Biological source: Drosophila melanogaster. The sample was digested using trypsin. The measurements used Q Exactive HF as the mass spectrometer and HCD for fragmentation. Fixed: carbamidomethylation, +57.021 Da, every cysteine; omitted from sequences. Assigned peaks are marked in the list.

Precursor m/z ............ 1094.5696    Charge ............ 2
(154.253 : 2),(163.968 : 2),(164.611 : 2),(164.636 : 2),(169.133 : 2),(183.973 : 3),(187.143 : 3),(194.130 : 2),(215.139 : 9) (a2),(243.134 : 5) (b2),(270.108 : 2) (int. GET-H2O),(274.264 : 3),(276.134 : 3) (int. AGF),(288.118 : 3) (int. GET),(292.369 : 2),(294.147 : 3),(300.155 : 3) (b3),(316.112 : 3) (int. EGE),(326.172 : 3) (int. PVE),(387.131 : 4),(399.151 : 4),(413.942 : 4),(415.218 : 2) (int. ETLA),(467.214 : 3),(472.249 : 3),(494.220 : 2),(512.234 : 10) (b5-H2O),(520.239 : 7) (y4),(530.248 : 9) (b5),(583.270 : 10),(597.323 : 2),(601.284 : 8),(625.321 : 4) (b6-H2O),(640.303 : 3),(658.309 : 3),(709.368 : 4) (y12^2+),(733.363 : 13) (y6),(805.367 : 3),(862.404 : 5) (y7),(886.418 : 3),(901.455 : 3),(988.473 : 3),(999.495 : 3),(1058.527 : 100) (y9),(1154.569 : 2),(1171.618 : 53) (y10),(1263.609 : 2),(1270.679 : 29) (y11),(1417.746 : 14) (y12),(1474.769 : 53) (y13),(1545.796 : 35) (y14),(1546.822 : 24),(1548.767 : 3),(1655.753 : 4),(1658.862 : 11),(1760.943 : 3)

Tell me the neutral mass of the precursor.
Using (m/z − 1.00728) × 2, the mass is 2187.125 Da.

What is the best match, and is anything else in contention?
IEGETLAGFVLPVEGRPQEF (confidence 98%)

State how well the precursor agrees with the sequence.
Error in ppm: +1.6 (calculated m/z 1094.5679).

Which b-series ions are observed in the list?
b2, b3 and b5.

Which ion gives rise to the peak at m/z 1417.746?
Peak m/z 1417.746 -> y12: the last 12 residues (FVLPVEGRPQEF), charge 1+.

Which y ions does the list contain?
y4, y6, y7, y9, y10, y11, y12, y13 and y14.